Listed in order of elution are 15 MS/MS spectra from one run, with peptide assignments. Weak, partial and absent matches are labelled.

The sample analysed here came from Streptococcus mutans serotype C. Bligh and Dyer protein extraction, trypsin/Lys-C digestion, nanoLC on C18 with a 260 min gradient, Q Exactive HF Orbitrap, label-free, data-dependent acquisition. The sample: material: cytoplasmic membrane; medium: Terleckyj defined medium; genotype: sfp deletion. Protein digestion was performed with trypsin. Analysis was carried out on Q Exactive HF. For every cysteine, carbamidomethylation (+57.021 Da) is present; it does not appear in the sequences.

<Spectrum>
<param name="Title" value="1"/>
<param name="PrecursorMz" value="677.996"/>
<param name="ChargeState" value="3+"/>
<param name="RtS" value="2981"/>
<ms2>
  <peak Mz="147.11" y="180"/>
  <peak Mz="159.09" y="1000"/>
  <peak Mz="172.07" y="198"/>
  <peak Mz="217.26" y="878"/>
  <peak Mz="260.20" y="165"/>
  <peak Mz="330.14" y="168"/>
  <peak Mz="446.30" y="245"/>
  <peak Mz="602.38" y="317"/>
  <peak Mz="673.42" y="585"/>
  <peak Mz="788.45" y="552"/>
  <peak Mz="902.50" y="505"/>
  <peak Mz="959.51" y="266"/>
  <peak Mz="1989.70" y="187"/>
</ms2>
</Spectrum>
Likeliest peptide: NGEDAKGTNWGNDAGVSVLK (prob. 0.90)
Explained intensity: 76%
Peak assignments: 147.11 (y1), 159.09 (immonium W), 172.07 (b2), 260.20 (y2), 446.30 (y4), 602.38 (y6), 673.42 (y7), 788.45 (y8), 902.50 (y9), 959.51 (y10)

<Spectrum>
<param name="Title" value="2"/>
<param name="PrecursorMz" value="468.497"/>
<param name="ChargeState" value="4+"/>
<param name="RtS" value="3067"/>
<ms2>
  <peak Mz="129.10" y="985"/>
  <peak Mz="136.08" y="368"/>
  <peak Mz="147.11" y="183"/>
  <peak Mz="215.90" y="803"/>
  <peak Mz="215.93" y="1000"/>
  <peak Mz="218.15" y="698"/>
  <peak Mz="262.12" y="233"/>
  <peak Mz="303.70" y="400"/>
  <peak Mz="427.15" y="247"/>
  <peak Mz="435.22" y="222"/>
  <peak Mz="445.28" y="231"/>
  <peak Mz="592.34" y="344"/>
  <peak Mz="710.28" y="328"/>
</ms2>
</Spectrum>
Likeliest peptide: DSHSPGEKVQLTFNIAK (prob. 0.90)
Explained intensity: 50%
Peak assignments: 129.10 (y1-H2O), 147.11 (y1), 218.15 (y2), 427.15 (b4), 445.28 (y4), 592.34 (y5), 710.28 (b7)

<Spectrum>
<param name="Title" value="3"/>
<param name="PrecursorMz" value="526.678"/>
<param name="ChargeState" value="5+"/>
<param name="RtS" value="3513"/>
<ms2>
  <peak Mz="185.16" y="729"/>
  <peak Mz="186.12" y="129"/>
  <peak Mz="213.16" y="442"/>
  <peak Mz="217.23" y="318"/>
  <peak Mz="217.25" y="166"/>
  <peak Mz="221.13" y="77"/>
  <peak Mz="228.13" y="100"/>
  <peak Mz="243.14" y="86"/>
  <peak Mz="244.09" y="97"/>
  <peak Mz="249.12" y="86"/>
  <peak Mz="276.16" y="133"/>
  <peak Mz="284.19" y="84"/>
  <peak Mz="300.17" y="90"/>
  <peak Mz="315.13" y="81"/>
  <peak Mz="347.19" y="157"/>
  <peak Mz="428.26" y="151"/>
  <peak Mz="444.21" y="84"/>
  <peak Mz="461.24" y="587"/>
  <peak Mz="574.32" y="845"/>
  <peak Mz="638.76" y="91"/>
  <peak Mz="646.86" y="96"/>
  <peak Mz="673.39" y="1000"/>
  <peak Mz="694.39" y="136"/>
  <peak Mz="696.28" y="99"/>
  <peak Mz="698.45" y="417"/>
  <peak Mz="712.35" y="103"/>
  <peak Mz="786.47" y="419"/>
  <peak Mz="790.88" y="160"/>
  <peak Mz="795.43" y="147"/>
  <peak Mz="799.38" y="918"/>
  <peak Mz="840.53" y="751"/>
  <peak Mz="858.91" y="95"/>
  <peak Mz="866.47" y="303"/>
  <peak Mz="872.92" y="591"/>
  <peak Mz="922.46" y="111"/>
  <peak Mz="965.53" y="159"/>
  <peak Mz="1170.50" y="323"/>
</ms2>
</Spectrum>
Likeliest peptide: GKNKPTFTPHTDTGDFVIVINAEK (prob. 0.90)
Explained intensity: 67%
Peak assignments: 185.16 (internal VI-CO), 186.12 (b2), 213.16 (internal VI), 221.13 (internal TF-CO), 228.13 (internal IN), 249.12 (internal TF), 276.16 (y2), 300.17 (b3), 315.13 (internal NAE), 347.19 (y3), 428.26 (b4), 444.21 (y4-NH3), 461.24 (y4), 574.32 (y5), 673.39 (y6), 786.47 (y7), 790.88 (b15-NH3^2), 799.38 (b15^2), 872.92 (b16^2), 922.46 (b17^2)

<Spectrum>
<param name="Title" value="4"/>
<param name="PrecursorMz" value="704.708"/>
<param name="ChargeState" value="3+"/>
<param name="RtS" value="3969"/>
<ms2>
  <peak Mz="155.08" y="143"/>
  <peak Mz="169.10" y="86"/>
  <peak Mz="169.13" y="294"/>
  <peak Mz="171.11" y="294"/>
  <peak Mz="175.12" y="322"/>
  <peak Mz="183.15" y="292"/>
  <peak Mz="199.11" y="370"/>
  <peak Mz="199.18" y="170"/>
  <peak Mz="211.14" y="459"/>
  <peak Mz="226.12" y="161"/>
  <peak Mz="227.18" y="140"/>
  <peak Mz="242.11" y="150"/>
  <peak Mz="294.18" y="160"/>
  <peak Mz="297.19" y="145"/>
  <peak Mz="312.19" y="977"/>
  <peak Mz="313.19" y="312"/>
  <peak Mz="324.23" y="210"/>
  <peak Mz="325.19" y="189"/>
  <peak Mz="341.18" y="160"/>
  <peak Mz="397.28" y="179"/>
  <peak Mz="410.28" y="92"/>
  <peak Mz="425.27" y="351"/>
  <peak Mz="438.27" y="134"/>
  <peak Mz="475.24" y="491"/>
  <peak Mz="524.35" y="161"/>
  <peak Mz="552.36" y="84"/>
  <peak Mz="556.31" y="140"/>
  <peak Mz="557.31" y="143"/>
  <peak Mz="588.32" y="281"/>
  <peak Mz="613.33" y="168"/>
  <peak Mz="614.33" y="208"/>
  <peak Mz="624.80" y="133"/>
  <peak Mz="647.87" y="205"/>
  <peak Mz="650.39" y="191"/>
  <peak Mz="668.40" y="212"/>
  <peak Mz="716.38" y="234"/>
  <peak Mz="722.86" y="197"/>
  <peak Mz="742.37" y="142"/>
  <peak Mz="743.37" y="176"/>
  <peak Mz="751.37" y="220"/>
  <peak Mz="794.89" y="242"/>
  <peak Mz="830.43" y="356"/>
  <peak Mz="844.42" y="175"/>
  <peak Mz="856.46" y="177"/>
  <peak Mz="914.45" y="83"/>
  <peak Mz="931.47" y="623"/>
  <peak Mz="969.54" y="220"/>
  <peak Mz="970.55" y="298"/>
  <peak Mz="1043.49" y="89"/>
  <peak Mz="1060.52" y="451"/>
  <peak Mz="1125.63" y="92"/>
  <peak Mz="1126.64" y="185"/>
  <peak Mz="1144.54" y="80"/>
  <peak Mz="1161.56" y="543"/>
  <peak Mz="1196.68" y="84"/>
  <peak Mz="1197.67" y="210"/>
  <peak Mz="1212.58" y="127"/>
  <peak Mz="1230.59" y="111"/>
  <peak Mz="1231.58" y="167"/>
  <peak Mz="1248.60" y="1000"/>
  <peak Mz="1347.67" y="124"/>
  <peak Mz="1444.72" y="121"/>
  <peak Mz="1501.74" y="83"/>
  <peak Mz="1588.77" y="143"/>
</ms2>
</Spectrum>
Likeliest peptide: TPLIVSGPVSTETNQLYHR (prob. 0.99)
Explained intensity: 74%
Peak assignments: 155.08 (internal GP), 171.11 (a2), 175.12 (y1), 183.15 (internal PL-CO), 199.11 (b2), 199.18 (internal LI-CO), 211.14 (internal PL), 227.18 (internal LI), 242.11 (internal SGP), 294.18 (b3-H2O), 312.19 (b3), 324.23 (internal PLI), 341.18 (internal VSGP), 397.28 (a4), 425.27 (b4), 475.24 (y3), 524.35 (b5), 588.32 (y4), 624.80 (y10^2), 650.39 (b7-H2O), 668.40 (b7), 716.38 (y5), 722.86 (y12^2), 742.37 (y13-H2O^2), 751.37 (y13^2), 794.89 (y14^2), 830.43 (y6), 844.42 (y15^2), 914.45 (y7-NH3), 931.47 (y7), 1043.49 (y8-NH3), 1060.52 (y8), 1144.54 (y9-NH3), 1161.56 (y9), 1230.59 (y10-H2O), 1231.58 (y10-NH3), 1248.60 (y10), 1347.67 (y11), 1444.72 (y12), 1501.74 (y13), 1588.77 (y14)

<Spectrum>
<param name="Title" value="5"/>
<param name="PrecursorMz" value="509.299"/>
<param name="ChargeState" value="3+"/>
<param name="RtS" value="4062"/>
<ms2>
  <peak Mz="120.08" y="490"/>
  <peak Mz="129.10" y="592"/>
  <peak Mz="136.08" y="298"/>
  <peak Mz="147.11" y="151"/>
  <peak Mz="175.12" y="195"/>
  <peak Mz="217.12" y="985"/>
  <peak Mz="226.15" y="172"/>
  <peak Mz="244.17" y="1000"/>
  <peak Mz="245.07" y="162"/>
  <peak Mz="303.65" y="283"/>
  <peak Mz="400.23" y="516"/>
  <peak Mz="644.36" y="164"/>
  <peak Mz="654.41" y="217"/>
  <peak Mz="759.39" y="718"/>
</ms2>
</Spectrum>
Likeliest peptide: KIAVLEIDEASLPK (prob. 0.90)
Explained intensity: 51%
Peak assignments: 129.10 (y1-H2O), 147.11 (y1), 226.15 (y2-H2O), 244.17 (y2), 644.36 (y6), 654.41 (b6), 759.39 (y7)

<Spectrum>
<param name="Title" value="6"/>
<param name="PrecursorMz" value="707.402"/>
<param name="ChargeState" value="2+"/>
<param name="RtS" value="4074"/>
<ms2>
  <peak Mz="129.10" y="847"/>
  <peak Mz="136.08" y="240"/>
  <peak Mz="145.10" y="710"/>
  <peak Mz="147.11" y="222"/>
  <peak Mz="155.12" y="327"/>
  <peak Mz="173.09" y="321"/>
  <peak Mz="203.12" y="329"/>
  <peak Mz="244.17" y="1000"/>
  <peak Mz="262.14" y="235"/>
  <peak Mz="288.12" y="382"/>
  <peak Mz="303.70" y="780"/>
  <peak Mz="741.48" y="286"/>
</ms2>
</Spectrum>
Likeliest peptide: TADATNVTGIIIPK (prob. 0.90)
Explained intensity: 66%
Peak assignments: 129.10 (y1-H2O), 145.10 (a2), 147.11 (y1), 173.09 (b2), 244.17 (y2), 288.12 (b3), 741.48 (y7)

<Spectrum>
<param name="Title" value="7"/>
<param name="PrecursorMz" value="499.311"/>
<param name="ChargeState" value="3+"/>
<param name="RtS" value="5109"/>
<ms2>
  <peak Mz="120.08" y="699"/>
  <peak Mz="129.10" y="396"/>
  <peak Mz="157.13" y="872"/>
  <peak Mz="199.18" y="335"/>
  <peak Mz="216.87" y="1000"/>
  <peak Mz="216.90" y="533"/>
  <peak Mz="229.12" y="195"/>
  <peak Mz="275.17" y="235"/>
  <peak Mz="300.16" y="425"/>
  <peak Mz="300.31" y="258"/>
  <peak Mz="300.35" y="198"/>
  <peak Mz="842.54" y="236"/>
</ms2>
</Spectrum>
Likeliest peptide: LADLIQKLNVLAGK (prob. 0.60); else none of these (prob. 0.40)
Peak assignments: 129.10 (y1-H2O), 157.13 (a2), 275.17 (y3), 300.16 (b3), 842.54 (y8)

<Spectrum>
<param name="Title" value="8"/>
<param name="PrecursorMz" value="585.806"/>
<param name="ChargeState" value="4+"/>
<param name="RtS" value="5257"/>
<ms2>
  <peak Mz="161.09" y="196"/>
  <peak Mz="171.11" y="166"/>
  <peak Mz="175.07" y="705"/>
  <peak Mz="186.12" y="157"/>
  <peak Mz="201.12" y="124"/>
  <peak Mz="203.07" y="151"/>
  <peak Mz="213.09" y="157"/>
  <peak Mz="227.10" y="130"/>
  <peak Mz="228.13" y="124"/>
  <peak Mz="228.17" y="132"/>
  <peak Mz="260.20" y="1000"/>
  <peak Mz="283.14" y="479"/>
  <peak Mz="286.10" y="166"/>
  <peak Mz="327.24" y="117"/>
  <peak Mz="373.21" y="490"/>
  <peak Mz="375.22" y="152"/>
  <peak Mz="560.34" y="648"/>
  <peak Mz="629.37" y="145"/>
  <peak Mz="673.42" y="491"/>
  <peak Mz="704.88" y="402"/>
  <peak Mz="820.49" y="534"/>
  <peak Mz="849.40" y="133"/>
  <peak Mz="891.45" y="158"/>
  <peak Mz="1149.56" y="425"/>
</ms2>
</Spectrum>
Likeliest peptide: DSTSSQVKVPDFTQFIGKDIK (prob. 0.90)
Explained intensity: 67%
Peak assignments: 171.11 (internal IG), 175.07 (a2), 186.12 (internal GK), 203.07 (b2), 213.09 (internal PD), 228.17 (internal VK), 260.20 (y2), 286.10 (b3-H2O), 327.24 (internal VKV), 375.22 (y3), 560.34 (y5), 673.42 (y6), 704.88 (y12^2), 820.49 (y7)

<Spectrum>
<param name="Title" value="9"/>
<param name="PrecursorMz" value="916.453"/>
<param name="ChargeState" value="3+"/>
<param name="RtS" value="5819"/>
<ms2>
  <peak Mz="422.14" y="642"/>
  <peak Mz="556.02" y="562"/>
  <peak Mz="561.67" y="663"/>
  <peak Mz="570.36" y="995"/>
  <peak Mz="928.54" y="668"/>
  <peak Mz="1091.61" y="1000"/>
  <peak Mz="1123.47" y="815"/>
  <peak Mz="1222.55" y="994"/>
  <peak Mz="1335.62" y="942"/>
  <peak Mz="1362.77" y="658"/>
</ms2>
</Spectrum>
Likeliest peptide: QYM[Oxidation]VTVGTDPNYGTLYSASLGGPVIK (prob. 0.60); else none of these (prob. 0.40)
Peak assignments: 422.14 (b3-NH3), 570.36 (y6), 928.54 (y10), 1091.61 (y11), 1222.55 (b11), 1362.77 (y14)

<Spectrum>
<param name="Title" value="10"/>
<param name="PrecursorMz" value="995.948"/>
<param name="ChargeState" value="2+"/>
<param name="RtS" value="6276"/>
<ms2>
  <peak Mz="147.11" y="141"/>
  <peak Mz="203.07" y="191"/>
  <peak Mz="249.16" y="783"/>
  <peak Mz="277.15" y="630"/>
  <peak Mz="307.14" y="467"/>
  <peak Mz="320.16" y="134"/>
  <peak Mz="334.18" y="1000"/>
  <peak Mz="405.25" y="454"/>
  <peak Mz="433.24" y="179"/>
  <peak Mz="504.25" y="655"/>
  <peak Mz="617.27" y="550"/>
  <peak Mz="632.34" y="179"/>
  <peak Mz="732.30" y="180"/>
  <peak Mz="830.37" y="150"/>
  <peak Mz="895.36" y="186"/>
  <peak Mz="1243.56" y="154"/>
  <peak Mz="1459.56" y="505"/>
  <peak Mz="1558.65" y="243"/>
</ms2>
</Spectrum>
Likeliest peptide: IYGVVGSGDTFYDYFCK (prob. 0.99)
Explained intensity: 80%
Peak assignments: 147.11 (y1), 249.16 (a2), 277.15 (b2), 307.14 (y2), 320.16 (internal YGV), 334.18 (b3), 405.25 (a4), 433.24 (b4), 617.27 (y4), 732.30 (y5), 895.36 (y6), 1459.56 (y12), 1558.65 (y13)

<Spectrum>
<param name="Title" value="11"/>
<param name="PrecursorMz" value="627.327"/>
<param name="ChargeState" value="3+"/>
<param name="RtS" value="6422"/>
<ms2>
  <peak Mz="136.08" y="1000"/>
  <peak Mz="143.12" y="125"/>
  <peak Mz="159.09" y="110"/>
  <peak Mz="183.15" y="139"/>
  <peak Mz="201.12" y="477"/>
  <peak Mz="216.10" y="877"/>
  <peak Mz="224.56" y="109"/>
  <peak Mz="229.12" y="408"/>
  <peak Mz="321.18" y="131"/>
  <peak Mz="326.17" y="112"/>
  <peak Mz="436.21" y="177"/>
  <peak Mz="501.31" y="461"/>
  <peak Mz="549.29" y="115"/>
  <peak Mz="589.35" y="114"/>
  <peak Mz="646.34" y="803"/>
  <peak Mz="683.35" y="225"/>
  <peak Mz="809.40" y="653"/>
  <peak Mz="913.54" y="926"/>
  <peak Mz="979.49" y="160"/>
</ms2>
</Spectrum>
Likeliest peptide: QLNPMVFAGIYPIDSSK (prob. 0.90)
Explained intensity: 60%
Peak assignments: 136.08 (immonium Y), 201.12 (internal ID-CO), 229.12 (internal ID), 321.18 (y3), 326.17 (internal PID), 436.21 (y4), 549.29 (y5), 646.34 (y6), 683.35 (b6), 809.40 (y7), 979.49 (y9)

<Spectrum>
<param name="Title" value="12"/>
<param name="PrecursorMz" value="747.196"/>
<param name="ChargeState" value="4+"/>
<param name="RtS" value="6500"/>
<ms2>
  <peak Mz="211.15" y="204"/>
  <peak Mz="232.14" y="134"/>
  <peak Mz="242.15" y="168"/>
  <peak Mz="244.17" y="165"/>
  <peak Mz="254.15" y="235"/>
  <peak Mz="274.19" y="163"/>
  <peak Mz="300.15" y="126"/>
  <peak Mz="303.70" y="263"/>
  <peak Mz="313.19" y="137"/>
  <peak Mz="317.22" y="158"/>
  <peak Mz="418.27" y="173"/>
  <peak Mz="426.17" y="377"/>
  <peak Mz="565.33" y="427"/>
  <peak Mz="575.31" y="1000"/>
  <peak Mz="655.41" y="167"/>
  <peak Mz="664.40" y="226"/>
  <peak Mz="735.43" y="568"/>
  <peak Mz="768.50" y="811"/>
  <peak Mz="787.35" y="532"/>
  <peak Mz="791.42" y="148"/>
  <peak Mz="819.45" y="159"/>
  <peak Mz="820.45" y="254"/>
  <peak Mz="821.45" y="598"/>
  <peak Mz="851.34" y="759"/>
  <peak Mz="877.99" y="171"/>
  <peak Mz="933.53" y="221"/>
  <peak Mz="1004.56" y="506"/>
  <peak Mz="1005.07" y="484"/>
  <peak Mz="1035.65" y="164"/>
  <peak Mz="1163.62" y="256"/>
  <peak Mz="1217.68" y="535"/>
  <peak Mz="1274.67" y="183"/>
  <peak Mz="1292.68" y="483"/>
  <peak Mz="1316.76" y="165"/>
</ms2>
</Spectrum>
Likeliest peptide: IKNVVTLPLGPVISTHVGPNTLAVFTIGK (prob. 0.90)
Explained intensity: 44%
Peak assignments: 254.15 (internal GPV), 317.22 (y3), 418.27 (y4), 565.33 (y5), 655.41 (b6), 664.40 (y6), 735.43 (y7), 768.50 (b7), 821.45 (y16^2), 877.99 (y17^2), 1004.56 (y20^2), 1035.65 (b10), 1217.68 (y12), 1316.76 (y13)

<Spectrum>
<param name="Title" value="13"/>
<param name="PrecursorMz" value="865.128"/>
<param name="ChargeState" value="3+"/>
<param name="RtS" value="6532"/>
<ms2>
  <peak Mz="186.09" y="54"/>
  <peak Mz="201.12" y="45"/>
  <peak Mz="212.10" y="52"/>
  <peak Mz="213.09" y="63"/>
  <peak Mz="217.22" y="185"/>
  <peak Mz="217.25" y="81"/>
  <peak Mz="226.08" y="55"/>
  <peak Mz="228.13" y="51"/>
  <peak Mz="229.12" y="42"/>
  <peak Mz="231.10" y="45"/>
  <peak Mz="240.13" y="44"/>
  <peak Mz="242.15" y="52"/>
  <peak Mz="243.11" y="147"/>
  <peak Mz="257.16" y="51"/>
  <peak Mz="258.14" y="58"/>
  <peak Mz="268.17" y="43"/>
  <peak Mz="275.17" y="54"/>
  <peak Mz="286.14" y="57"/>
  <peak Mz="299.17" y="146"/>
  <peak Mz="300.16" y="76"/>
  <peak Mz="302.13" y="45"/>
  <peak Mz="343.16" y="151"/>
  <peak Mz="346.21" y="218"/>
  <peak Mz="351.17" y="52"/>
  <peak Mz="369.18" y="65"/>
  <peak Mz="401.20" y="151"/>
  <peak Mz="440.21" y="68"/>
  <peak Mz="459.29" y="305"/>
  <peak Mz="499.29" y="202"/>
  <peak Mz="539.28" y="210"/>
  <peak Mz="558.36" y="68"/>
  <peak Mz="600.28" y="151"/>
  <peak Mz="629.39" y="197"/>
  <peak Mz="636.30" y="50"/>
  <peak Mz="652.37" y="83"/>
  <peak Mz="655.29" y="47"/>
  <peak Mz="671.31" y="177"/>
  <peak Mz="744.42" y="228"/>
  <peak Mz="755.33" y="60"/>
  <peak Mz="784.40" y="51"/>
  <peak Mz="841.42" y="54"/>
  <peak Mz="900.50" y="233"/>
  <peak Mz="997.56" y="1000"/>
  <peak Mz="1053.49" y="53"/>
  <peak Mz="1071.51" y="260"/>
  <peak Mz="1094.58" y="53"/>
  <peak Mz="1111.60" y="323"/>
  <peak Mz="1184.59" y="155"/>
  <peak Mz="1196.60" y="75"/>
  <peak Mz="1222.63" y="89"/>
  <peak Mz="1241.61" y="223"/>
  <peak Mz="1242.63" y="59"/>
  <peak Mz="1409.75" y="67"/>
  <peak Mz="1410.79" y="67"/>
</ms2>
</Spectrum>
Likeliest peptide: VAETPSGMLNAIGLQNPGVDAVIAQK (prob. 0.99)
Explained intensity: 81%
Peak assignments: 186.09 (internal NA), 212.10 (internal NP), 213.09 (internal ET-H2O), 228.13 (internal LN), 231.10 (internal ET), 242.15 (internal LQ), 243.11 (internal QN), 257.16 (y2-H2O), 258.14 (y2-NH3), 275.17 (y2), 286.14 (internal TPS), 299.17 (internal LNA), 300.16 (b3), 302.13 (internal AET), 343.16 (internal TPSG), 346.21 (y3), 369.18 (internal PGVD), 401.20 (b4), 440.21 (internal PGVDA), 459.29 (y4), 499.29 (y10^2), 539.28 (internal PGVDAV), 558.36 (y5), 600.28 (internal PSGMLN), 629.39 (y6), 744.42 (y7), 755.33 (b8-H2O), 900.50 (y9), 997.56 (y10), 1053.49 (b11-H2O), 1071.51 (b11), 1094.58 (y11-NH3), 1111.60 (y11), 1184.59 (b12), 1222.63 (y12-NH3), 1241.61 (b13)

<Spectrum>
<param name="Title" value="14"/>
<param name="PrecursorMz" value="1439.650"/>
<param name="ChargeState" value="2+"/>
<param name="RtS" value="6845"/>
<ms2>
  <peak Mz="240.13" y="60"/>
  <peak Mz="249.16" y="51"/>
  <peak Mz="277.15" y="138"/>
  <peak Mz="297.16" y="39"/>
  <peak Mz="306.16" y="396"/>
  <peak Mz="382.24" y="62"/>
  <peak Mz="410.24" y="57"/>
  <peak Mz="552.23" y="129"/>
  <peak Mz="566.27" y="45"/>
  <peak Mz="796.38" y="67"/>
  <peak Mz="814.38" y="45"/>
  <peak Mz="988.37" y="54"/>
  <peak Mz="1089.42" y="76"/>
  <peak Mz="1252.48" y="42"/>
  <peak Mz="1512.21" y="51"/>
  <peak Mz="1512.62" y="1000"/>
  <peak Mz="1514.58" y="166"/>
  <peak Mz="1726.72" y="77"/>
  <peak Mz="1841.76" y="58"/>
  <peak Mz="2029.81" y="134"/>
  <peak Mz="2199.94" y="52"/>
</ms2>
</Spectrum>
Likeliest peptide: IYYPAAGLSTDTIPYYTSAYDMDMR (prob. 0.90)
Explained intensity: 83%
Peak assignments: 240.13 (internal PAA), 249.16 (a2), 277.15 (b2), 306.16 (y2), 410.24 (internal PAAGL), 552.23 (y4), 988.37 (y8), 1089.42 (y9), 1252.48 (y10), 1512.62 (y12), 1726.72 (y14), 1841.76 (y15), 2029.81 (y17), 2199.94 (y19)

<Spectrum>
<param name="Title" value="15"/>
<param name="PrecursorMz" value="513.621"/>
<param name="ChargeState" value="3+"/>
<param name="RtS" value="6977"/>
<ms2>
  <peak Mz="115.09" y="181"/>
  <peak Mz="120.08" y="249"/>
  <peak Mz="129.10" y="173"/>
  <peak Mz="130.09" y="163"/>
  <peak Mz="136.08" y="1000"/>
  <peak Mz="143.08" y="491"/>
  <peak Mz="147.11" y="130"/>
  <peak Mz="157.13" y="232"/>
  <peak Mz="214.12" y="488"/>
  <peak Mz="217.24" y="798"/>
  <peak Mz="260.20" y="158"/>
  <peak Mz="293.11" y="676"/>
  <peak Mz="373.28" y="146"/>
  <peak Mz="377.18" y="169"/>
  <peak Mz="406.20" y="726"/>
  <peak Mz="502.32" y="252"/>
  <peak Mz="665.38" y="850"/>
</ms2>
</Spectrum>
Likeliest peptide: AAAIYAEAIYELIK (prob. 0.99)
Explained intensity: 79%
Peak assignments: 115.09 (a2), 129.10 (y1-H2O), 130.09 (y1-NH3), 136.08 (immonium Y), 143.08 (b2), 147.11 (y1), 214.12 (b3), 260.20 (y2), 293.11 (internal YE), 373.28 (y3), 406.20 (internal IYE), 502.32 (y4), 665.38 (y5)